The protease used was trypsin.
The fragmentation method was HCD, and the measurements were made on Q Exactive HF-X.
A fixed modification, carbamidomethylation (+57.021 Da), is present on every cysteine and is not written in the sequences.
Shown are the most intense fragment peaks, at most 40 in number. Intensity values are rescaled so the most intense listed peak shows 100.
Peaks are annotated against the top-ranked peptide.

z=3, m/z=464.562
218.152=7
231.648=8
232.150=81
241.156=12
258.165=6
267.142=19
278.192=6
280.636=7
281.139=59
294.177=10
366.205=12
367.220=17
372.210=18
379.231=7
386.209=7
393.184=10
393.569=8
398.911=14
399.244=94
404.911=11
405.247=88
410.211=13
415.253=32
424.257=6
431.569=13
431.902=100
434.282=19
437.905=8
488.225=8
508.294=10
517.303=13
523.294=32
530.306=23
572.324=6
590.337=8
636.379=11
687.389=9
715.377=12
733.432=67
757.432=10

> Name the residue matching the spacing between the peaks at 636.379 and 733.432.
With a residue mass of 97.053, proline (P) matches the gap of 97.053.

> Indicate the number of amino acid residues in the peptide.
It has 10 residues.

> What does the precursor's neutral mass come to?
1390.664 Da, calculated as (m/z − 1.00728) × 3.

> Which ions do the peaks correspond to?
[(410.211, "y3"), (523.294, "y4"), (636.379, "y5"), (733.432, "y6"), (367.220, "y6(2+)"), (393.184, "y3-NH3"), (232.150, "b2-H3PO4"), (281.139, "b4-H3PO4(2+)"), (386.209, "b6-H3PO4(2+)"), (431.902, "precursor-H3PO4(3+)")]

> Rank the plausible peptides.
R(+6)S(ph)R(+6)S(ph)PLLNDR(+6)
How sure: 0.99
Also possible: none